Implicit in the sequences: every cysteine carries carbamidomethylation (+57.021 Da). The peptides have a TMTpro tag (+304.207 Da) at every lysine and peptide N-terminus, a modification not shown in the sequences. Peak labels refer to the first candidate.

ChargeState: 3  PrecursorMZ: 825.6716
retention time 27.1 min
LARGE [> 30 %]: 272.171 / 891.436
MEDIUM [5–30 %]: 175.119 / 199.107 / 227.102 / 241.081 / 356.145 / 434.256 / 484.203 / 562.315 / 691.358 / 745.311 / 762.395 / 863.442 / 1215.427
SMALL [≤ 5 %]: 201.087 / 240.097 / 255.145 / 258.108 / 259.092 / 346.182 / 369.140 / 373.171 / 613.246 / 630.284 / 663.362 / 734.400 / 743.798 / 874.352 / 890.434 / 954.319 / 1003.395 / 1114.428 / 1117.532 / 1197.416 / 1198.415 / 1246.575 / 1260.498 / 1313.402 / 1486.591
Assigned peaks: 175.12 = y1 +R, 272.17 = y2 +P, 434.26 = b1 +E, 562.32 = b2 +Q, 691.36 = b3 +E, 762.40 = b4 +A, 891.44 = b5 +E, 1117.53 = b7 +PE, 1246.58 = b8 +E, 255.15 = y2-NH3, 630.28 = y6-H3PO4, 745.31 = y7-H3PO4, 874.35 = y8-H3PO4, 954.32 = y8-H2O, 1003.40 = y9-H3PO4, 1260.50 = y11-H3PO4, 1486.59 = y13-H3PO4, 743.80 = y13-H3PO4^2+, 663.36 = a3, 734.40 = a4, 863.44 = a5, 199.11 = internal EP-CO, 201.09 = internal EA, 227.10 = internal EP, 240.10 = internal QE-H2O, 241.08 = internal EE-H2O, 258.11 = internal QE, 259.09 = internal EE, 356.15 = internal EPE, 484.20 = internal PEEQ, 613.25 = internal PEEQE
Peptide call: EQEAEPEEQEEDS[Phospho]SSDPR
Match probability: 0.40
Next best: EQEAEPEEQEEDSSS[Phospho]DPR 0.30; EQEAEPEEQEEDSS[Phospho]SDPR 0.30
Same sequence; the site is what is uncertain.
Protein match: Microfibrillar-associated protein 1 (MFAP1, P55081)
Position in protein: 68-85
Taxon: Homo sapiens
Precursor neutral mass: 2473.993 Da

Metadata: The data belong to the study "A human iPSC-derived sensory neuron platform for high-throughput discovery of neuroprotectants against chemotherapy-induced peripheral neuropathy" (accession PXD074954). Sample source (organism): Homo sapiens. The sample: run type: fraction series; extract: Fe-NTA phosphopeptide enrichment; fraction: 5. The peptides come from proteins digested with trypsin. Acquisition details: instrument Orbitrap Ascend, fragmentation HCD.